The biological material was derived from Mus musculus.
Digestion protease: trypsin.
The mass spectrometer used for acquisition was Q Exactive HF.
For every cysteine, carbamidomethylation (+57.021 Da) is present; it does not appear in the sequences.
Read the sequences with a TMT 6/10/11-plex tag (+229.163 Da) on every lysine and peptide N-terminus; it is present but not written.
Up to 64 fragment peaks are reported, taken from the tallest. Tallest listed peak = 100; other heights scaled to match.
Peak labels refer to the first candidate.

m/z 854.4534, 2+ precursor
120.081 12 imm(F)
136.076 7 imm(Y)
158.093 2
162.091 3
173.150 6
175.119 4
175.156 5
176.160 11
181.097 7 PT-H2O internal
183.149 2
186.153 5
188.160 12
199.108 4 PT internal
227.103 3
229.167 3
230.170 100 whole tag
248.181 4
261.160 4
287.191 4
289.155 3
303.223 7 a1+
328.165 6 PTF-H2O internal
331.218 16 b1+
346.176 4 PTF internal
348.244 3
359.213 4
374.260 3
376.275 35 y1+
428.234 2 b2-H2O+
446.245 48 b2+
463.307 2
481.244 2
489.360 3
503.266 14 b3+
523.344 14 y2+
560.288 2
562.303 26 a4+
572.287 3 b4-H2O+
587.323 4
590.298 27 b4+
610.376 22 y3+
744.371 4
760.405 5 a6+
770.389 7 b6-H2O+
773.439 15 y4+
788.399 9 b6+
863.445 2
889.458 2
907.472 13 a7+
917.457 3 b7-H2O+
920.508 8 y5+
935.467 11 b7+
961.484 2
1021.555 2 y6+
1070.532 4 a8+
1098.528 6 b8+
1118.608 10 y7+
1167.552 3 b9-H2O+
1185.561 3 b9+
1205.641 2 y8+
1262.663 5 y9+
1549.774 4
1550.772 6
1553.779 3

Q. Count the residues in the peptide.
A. 11 residues.

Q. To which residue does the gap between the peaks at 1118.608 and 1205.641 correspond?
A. Observed difference: 87.033. Matching residue: serine (S). Residue mass: 87.032.

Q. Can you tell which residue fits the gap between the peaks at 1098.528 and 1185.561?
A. The observed gap, 87.033, agrees with the residue mass of serine (S), 87.032.

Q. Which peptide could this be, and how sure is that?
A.
  TDGSPTFYSFK [0.99]